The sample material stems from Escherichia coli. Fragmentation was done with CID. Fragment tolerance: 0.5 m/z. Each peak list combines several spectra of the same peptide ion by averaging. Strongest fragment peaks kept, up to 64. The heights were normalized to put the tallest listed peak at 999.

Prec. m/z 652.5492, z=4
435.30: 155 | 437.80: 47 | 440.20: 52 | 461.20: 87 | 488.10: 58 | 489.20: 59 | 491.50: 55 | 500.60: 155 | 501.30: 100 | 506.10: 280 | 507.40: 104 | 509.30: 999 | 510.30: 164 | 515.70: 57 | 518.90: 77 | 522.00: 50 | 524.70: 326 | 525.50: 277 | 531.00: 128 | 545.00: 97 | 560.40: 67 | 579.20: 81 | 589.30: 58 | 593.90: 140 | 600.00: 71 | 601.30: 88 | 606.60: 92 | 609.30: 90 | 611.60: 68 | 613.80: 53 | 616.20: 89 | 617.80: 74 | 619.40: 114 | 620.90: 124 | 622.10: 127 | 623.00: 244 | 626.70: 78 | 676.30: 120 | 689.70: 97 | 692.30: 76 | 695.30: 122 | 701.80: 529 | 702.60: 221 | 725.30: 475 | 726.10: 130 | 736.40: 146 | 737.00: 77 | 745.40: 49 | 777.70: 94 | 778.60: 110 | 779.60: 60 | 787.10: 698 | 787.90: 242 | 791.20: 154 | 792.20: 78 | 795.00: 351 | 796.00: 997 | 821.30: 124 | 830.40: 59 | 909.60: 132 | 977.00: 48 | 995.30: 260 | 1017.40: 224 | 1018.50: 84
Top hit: IHHHGLLAM[+15.9949]TDC[+57.0215]STPEDGLAC[+57.0215]QK
Match confidence: 99%
Alternatives: none found
Elemental formula: C107H171N33O37S3; Monoisotopic mass: 2606.1676 Da; Taxon: Escherichia coli; Order taken from the database: I1-L6, L7-A8, M9-D11, P15-D17, C21-K23
Fragment assignments: 509.30 is y9++, 796.00 is b14++, 787.10 is b14-H2O++, 701.80 is b12++, 725.30 is b20+++, 506.10 is y4, 1017.40 is y9, 435.30 is y3, 791.20 is y7 or y14++, 736.40 is b13-H2O++, 622.10 is b11++, 695.30 is b6, 676.30 is y6, 619.40 is y5, 601.30 is y5-H2O, 1018.50 is y9 13C, 489.20 is y4-NH3, 488.10 is y4-H2O, 440.20 is b8++, 745.40 is b13++